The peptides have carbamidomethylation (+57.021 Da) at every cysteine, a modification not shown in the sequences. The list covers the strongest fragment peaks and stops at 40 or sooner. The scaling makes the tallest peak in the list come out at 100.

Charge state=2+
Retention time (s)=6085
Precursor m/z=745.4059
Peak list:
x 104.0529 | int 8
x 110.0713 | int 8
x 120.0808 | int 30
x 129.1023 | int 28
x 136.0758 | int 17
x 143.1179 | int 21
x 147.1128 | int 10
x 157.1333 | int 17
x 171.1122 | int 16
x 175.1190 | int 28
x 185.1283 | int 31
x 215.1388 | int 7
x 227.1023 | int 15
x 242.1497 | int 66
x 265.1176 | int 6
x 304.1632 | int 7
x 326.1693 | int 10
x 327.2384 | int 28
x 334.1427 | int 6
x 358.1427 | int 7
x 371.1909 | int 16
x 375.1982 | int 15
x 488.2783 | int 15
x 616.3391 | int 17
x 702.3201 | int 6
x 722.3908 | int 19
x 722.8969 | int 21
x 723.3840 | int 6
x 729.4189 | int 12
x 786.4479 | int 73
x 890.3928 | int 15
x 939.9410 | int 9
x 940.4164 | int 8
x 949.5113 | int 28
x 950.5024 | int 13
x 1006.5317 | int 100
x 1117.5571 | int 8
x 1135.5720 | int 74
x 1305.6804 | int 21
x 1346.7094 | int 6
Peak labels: imm(Y) at 136.0758, internal GL-CO at 143.1179, a2 at 157.1333, internal GL at 171.1122, y1 at 175.1190, b2 at 185.1283, b3 at 242.1497, y2 at 304.1632, internal AGLE at 371.1909, y3 at 375.1982, y4 at 488.2783, y5 at 616.3391, y6 at 729.4189, y7 at 786.4479, y8 at 949.5113, y9 at 1006.5317, y10-H2O at 1117.5571, y10 at 1135.5720, y12 at 1305.6804
Best candidate: IAGLEGYGLQIAER
Confidence: firm
Calculated mass: 1488.7936 Da | Precursor error: +2.4 ppm | Matched intensity: 69% | From protein: Riboflavin biosynthesis protein RibBA (ribBA, A0ABM5LY42) | Protein positions: 357-370 | Organism: Bacillus atrophaeus | Observed mass: 1488.797 Da | Residues the ladder does not order: I1-A2

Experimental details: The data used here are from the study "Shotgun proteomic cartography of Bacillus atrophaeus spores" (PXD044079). Sample organism: Bacillus atrophaeus ATCC 9372. Proteins were proteolysed with trypsin. Mass spectrometer: Q Exactive HF.